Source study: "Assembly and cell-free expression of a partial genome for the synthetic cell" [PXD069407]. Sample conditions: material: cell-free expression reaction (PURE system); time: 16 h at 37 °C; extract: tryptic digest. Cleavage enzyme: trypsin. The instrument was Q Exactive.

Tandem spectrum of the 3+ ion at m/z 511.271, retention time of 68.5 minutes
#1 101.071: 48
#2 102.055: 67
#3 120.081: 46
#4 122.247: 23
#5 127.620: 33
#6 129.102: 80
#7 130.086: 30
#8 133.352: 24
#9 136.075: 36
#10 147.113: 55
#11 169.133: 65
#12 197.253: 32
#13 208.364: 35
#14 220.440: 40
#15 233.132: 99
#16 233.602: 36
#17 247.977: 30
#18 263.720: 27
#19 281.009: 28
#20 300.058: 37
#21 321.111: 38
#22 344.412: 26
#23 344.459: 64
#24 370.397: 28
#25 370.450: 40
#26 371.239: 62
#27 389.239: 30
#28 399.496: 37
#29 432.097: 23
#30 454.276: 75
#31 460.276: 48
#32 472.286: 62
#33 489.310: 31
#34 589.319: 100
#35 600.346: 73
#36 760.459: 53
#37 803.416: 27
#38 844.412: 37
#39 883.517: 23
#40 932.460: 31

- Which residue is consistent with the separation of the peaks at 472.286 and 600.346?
  The gap is 128.060, which matches glutamine (Q), residue mass 128.059.

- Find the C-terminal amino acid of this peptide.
  K = lysine.

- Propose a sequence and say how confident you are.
  RTLTQEDVEALEK
ID confidence: 99%
Lower-ranked matches: none

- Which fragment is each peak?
  101.07 is immonium Q, 102.06 is immonium E, 129.10 is y1-H2O, 130.09 is y1-NH3, 147.11 is y1, 371.24 is b3, 389.24 is y3, 454.28 is b4-H2O, 460.28 is y4, 472.29 is b4, 589.32 is y5, 600.35 is b5, 803.42 is y7, 844.41 is b7, 932.46 is y8

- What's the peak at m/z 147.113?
  For m/z 147.113, the assignment is y1: the last residue (K), charge 1+.

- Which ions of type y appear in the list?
  y1, y3, y4, y5, y7 and y8.

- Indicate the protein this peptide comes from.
  Threonine--tRNA ligase (thrS, Q8XE27, Escherichia coli), residues 110 to 122.